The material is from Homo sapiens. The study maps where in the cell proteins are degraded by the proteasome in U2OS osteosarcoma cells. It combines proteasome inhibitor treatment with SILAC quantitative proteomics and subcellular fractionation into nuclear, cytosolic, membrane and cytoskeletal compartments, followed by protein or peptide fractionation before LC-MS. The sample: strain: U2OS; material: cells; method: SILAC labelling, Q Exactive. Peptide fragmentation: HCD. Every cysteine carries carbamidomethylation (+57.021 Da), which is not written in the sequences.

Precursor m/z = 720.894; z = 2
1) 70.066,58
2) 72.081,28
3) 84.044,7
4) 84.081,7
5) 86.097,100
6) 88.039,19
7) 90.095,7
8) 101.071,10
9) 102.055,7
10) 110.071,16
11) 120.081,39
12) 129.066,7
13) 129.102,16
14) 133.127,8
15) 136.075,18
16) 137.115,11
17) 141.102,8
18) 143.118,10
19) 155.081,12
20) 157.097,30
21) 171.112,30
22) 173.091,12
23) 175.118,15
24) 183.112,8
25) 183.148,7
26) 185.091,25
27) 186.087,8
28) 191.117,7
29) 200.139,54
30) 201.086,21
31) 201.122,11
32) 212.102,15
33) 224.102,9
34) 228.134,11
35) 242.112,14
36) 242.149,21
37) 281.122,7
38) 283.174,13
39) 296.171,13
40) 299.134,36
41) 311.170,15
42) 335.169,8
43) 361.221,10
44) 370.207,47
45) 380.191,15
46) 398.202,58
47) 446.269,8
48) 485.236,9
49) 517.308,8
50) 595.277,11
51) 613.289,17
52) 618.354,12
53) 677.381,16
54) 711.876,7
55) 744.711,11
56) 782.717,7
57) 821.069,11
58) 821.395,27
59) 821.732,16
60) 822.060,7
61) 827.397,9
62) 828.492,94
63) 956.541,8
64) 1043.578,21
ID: SPGGVSQPLTASLAR
Estimated confidence: confident, 99%
PTMs: none
Elemental formula: C61H105N19O21
Matched intensity: 61%
Bonds covered: 11 of 14
Protein's organism: Homo sapiens
Order not fixed by the main ion series: P8-L9, S12-A14
What each peak is:
| m/z | ion |
|---|---|
| 175.118 | y1 |
| 446.269 | y4 |
| 517.308 | y5 |
| 618.354 | y6 |
| 828.492 | y8 |
| 956.541 | y9 |
| 1043.578 | y10 |
| 677.381 | y14^2 |
| 185.091 | b2 |
| 242.112 | b3 |
| 299.134 | b4 |
| 398.202 | b5 |
| 485.236 | b6 |
| 613.289 | b7 |
| 224.102 | b3-H2O |
| 281.122 | b4-H2O |
| 380.191 | b5-H2O |
| 595.277 | b7-H2O |
| 157.097 | a2 |
| 370.207 | a5 |
| 711.876 | precursor-H2O^2 |
| 155.081 | internal-PG |
| 173.091 | internal-TA |
| 183.112 | internal-SL-H2O |
| 201.122 | internal-SL |
| 212.102 | internal-PGG |
| 311.170 | internal-PGGV |
| 70.066 | immonium P |
| 72.081 | immonium V |
| 84.044 | immonium Q-NH3 |
| 86.097 | immonium L/I |
| 101.071 | immonium Q |